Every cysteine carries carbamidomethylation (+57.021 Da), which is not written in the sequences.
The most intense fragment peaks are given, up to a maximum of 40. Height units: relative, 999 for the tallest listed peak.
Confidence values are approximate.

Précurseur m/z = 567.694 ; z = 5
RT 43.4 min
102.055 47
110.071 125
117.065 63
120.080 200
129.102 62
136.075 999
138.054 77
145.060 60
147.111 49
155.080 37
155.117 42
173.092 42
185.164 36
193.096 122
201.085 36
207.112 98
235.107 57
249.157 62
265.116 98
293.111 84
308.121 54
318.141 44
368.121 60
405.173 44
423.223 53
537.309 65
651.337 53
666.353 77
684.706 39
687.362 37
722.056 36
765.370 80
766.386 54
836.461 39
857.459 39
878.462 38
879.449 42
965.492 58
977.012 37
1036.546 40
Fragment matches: {"147.11": "y1", "537.31": "y4", "666.35": "y5", "836.46": "y7", "965.49": "y8", "1036.55": "y9", "687.36": "y12 2+", "857.46": "y15 2+", "651.34": "y17 3+", "722.06": "y19 3+", "145.06": "b2", "308.12": "b3", "129.10": "y1-H2O", "117.07": "a2", "173.09": "internal EA-CO", "201.09": "internal EA", "207.11": "internal AY-CO", "235.11": "internal AY", "265.12": "internal YE-CO", "293.11": "internal YE", "102.06": "immonium E", "110.07": "immonium H", "136.08": "immonium Y"}
Matches: {"SGYEAYLVTHNLLISHAEAVEAYRK": "99%"}
Modifications: none
Calculated monoisotopic mass: 2833.4399 Da
Intensity explained: 68%
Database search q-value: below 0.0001
Neutral mass: 2833.434 Da

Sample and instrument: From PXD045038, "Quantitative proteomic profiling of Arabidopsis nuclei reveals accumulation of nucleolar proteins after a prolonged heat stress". Source species: Arabidopsis thaliana. Sample details: strain: Col-0; material: seedling nuclei; time: 15-day-old seedlings; medium: MS medium with 1% sucrose; extract: nuclear protein extract. The peptides result from digestion with trypsin. The instrument in this experiment was Q Exactive Plus.